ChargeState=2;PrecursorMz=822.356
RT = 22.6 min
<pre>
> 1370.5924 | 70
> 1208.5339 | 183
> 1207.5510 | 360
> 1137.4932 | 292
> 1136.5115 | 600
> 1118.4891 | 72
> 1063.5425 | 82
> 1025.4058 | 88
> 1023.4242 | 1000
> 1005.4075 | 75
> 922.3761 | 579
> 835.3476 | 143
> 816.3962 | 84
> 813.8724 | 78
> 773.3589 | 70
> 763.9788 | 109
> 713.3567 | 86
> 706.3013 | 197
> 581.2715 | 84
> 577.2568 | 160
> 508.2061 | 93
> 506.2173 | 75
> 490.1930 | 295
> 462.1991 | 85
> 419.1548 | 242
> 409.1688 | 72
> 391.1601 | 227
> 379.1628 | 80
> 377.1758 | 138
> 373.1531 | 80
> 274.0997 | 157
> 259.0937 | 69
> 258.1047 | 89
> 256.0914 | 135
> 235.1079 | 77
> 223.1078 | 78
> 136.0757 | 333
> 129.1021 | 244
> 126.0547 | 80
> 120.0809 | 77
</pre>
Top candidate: EGSYALTSEEAERSD
Posterior probability: 0.99
Matched intensity: 70%
Species: Homo sapiens
Observed mass: 1642.697 Da
Stretches of unproven order: E1-S3, R13-D15
Peak annotations:
1023.4242: y9
1136.5115: y10
922.3761: y8
1207.5510: y11
136.0757: Imm-Y
490.1930: b5-H2O
419.1548: b4-H2O
706.3013: y6
577.2568: y5
274.0997: b3
835.3476: y7
377.1758: y3
256.0914: b3-H2O
508.2061: b5
379.1628: GSYA internal
235.1079: YA internal
506.2173: y4
1005.4075: y9-H2O
409.1688: y7-H2O++
1118.4891: y10-H2O
1370.5924: y12
259.0937: EE internal

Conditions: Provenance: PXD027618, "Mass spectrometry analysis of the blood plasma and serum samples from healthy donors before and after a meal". In terms of species, the sample is from Homo sapiens. Sample conditions: material: blood serum; clinical group: healthy; extract: endogenous peptides (below 10 kDa ultrafiltrate, C18 desalted). Protease: none. Analysis was carried out on Q Exactive HF.